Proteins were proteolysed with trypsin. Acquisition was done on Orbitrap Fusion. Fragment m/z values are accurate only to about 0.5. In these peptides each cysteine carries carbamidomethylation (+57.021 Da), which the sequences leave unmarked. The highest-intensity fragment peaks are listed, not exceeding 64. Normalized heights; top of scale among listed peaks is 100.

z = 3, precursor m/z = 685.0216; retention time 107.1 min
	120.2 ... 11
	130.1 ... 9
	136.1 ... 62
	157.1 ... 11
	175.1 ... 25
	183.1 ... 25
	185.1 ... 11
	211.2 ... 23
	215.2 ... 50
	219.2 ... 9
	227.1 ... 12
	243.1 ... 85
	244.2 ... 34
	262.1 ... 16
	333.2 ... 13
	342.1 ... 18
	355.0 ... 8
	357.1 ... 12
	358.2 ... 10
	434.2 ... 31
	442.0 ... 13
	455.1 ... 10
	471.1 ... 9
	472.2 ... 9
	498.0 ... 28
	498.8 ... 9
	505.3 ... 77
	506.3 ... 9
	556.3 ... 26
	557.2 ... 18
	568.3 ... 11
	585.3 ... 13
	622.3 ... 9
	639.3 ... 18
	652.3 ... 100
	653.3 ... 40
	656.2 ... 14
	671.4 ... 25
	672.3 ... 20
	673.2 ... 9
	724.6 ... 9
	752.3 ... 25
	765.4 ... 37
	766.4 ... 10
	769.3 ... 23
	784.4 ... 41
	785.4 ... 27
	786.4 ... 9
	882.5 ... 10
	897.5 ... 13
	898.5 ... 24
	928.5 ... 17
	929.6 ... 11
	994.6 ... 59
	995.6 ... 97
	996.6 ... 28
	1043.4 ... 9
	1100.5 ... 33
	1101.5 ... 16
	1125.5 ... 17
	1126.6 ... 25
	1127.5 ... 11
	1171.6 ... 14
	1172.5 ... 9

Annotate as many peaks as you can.
y1 +R = 175.1; y2 +S = 262.1; y3 +A = 333.2; y4 +T = 434.2; y5 +A = 505.3; y6 +F = 652.3; y7 +L = 765.4; y8 +Y = 928.5; y9 +D = 1043.4; y10 +G = 1100.5; y11 +A = 1171.6; b4 = 472.2; b5 +I = 585.3; b6 +A = 656.2; b7 +I = 769.3; b8 +L = 882.5; b11 +AGD = 1125.5; y1-H2O = 157.1; b4-NH3 = 455.1; b5-NH3 = 568.3; b6-NH3 = 639.3; b7-NH3 = 752.3; immonium F = 120.2; immonium Y = 136.1; y5 13C = 506.3; y6 13C = 653.3; y7 13C = 766.4; y8 13C = 929.6; y10 13C = 1101.5; y11 13C = 1172.5

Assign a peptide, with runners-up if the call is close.
WGNNIAILAGDYLFATASR [0.99]